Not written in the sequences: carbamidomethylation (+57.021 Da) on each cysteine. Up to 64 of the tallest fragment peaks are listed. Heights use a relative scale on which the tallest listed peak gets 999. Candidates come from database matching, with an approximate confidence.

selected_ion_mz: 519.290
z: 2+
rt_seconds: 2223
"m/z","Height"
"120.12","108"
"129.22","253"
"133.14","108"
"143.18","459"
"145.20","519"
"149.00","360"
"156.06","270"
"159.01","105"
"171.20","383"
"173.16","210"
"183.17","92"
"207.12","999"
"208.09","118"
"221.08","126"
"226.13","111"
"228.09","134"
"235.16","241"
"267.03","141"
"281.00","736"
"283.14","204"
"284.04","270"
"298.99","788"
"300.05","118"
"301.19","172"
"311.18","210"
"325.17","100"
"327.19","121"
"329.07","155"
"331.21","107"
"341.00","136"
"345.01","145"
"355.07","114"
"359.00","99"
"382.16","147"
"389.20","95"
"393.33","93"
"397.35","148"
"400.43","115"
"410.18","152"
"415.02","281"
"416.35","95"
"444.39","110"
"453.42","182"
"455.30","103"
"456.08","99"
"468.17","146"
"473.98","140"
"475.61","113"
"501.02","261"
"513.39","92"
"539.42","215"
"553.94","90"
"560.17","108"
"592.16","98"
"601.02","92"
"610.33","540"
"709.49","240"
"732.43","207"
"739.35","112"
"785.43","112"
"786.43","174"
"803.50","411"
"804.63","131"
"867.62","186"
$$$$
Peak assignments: 610.33 y6 | 143.18 a2 | 171.20 b2 | 284.04 y2 | 156.06 y1 | 709.49 y7 | 539.42 y5 | 311.18 b4-H2O | 867.62 y9 | 301.19 a4 | 329.07 b4 | 397.35 y3 | 468.17 y4 | 228.09 b3
Candidate: VAGTVAAALQH (secure)
Calculated monoisotopic mass: 1036.5665 Da
Bonds covered: 9 of 10
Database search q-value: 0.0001
Residues the ladder does not order: V1-A2

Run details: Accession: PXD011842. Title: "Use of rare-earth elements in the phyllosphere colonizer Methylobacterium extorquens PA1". Organism: Methylorubrum extorquens PA1. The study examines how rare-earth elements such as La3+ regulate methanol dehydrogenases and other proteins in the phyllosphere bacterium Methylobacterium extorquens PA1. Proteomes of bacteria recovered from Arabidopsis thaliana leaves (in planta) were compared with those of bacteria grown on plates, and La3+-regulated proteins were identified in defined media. Recorded for this sample: strain: PA1; material: bacterial cells; setting: in planta (Arabidopsis thaliana phyllosphere). Enzyme used for proteolysis: trypsin. MS instrument: Orbitrap Fusion | fragmentation: HCD. Fragment tolerance: 0.5 m/z.